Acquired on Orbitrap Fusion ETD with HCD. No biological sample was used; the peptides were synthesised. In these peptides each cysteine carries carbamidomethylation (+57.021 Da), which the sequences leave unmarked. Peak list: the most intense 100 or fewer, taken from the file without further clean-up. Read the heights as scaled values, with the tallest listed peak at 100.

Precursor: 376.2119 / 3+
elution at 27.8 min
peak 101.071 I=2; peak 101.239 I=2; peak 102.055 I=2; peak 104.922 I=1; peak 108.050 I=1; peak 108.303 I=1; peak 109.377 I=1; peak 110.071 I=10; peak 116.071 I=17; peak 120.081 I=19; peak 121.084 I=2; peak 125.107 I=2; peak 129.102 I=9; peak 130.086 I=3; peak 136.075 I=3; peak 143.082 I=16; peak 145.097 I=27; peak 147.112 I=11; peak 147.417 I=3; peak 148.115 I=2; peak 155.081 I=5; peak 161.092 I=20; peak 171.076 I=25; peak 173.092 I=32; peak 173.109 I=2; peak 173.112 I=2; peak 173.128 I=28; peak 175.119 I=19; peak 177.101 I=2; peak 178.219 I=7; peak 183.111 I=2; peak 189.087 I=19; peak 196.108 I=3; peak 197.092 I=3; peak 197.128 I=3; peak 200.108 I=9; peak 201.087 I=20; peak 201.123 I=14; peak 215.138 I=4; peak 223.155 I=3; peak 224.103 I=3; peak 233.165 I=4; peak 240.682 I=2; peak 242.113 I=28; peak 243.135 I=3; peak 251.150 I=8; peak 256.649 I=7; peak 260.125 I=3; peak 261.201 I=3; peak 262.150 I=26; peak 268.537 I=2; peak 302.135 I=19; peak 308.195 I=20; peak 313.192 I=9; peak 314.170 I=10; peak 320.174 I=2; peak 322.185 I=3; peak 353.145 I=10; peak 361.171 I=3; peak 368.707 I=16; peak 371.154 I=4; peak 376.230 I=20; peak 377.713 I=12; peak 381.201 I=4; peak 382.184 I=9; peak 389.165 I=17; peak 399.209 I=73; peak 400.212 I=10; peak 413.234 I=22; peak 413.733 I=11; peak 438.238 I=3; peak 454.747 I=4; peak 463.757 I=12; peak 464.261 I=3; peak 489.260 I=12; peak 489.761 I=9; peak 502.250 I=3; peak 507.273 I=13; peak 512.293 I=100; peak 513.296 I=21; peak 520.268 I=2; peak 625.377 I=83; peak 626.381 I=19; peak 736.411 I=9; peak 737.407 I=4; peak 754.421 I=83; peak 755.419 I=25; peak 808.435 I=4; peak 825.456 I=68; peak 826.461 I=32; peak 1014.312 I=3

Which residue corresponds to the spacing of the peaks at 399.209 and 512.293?
The spacing comes out at 113.084. That corresponds to leucine or isoleucine (L/I), residue mass 113.084.

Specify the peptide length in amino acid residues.
A total of 10 residues.

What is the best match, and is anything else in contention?
ISTAEILHSR (99%)

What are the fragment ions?
| m/z | ion |
|---|---|
| 102.055 | immonium E |
| 110.071 | immonium H |
| 145.097 | internal TA-CO |
| 155.081 | internal TA-H2O |
| 161.092 | internal ST-CO |
| 171.076 | internal ST-H2O |
| 173.092 | internal TA |
| 173.128 | a(2)+ |
| 175.119 | y(1)+ |
| 183.111 | b(2)-H2O+ |
| 189.087 | internal ST |
| 200.108 | y(3)++ |
| 201.087 | internal AE |
| 201.123 | b(2)+ |
| 215.138 | internal EI-CO |
| 223.155 | internal LH-CO |
| 242.113 | internal STA-H2O |
| 243.135 | internal EI |
| 251.150 | internal LH |
| 256.649 | y(4)++ |
| 260.125 | internal STA |
| 262.150 | y(2)+ |
| 302.135 | internal TAE |
| 313.192 | y(5)++ |
| 314.170 | internal AEI |
| 368.707 | y(6)-H2O++ |
| 381.201 | y(3)-H2O+ |
| 382.184 | y(3)-NH3+ |
| 389.165 | internal STAE |
| 399.209 | y(3)+ |
| 400.212 | y(3)+ M+1 |
| 413.234 | y(7)++ |
| 413.733 | y(7)++ M+1 |
| 454.747 | y(8)-H2O++ |
| 463.757 | y(8)++ |
| 464.261 | y(8)++ M+1 |
| 502.250 | b(5)+ |
| 507.273 | y(9)++ |
| 512.293 | y(4)+ |
| 513.296 | y(4)+ M+1 |
| 625.377 | y(5)+ |
| 626.381 | y(5)+ M+1 |
| 736.411 | y(6)-H2O+ |
| 737.407 | y(6)-H2O+ M+1 |
| 754.421 | y(6)+ |
| 755.419 | y(6)+ M+1 |
| 808.435 | y(7)-NH3+ |
| 825.456 | y(7)+ |
| 826.461 | y(7)+ M+1 |

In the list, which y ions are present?
y1, y2, y3, y4, y5, y6, y7, y8 and y9.

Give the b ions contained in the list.
b2 and b5.

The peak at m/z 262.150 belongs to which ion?
The signal at m/z 262.150 corresponds to y(2)+, namely the last 2 residues (SR), charge 1+.